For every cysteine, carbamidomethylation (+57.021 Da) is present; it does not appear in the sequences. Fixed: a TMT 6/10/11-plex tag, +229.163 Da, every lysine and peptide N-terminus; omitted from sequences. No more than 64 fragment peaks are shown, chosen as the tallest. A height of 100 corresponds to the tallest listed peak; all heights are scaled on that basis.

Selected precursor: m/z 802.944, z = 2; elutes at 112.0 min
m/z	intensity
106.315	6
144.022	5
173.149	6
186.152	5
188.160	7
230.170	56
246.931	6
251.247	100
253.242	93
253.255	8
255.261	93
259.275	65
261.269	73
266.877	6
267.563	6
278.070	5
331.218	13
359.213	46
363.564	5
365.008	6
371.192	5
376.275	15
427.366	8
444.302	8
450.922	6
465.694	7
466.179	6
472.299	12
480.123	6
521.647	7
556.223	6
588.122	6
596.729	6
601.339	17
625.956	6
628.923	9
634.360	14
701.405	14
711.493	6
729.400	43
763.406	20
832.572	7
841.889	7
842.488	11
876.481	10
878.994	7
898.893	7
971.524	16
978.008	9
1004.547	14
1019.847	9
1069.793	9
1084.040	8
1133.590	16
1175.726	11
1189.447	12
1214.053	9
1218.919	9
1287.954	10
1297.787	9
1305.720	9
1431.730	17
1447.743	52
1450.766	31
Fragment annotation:
ion	m/z
intact tag	230.170
a1	331.218
b1	359.213
int IEQ	371.192
y1	376.275
a2	444.302
b2	472.299
b3	601.339
y3	634.360
a4	701.405
b4	729.400
y4	763.406
b5	842.488
y5	876.481
b6	971.524
y6	1004.547
y7	1133.590
Interpretation: EIEQLEEEK (99%)
PTMs: only the fixed ones; Cleavages seen: 7 of 8; From protein: DPY30 domain-containing protein (MGAL_10B061985, A0A8B6HE47); Residues the ladder does not order: none

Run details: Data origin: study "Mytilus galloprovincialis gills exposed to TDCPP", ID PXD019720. The biological material was derived from Mytilus galloprovincialis. Sample details: run type: fraction series; material: gills; mixed conditions: control, solvent control (acetone) and TDCPP 10 µg/L at 7 and 28 days; extract: high pH reversed-phase peptide fraction; fraction: fraction 1. The digestion used trypsin. Spectrometer: LTQ Orbitrap Elite.